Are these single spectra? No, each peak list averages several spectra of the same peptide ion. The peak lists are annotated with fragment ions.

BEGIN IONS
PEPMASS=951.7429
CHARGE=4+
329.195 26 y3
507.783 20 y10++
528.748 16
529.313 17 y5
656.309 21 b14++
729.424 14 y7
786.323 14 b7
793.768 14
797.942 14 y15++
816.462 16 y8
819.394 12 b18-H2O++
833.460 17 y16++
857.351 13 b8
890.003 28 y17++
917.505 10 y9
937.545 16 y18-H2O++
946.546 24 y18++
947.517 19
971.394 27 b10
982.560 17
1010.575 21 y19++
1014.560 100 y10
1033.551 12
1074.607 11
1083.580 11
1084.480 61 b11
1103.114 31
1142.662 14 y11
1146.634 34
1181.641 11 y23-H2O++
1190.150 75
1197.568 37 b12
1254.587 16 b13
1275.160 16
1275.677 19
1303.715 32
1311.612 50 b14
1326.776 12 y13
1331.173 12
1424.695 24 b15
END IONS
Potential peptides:
1. DGFQSNHAGGILGGISSGQ(+0.98)QIIAHMALKPTSSITVPGR (0.55)
2. DGFQSN(+0.98)HAGGILGGISSGQQIIAHMALKPTSSITVPGR (0.30)
3. DGFQSNHAGGILGGISSGQQ(+0.98)IIAHMALKPTSSITVPGR (0.15)
The site of the modification is ambiguous.

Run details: The biological material was derived from Escherichia coli. Fragmentation = HCD.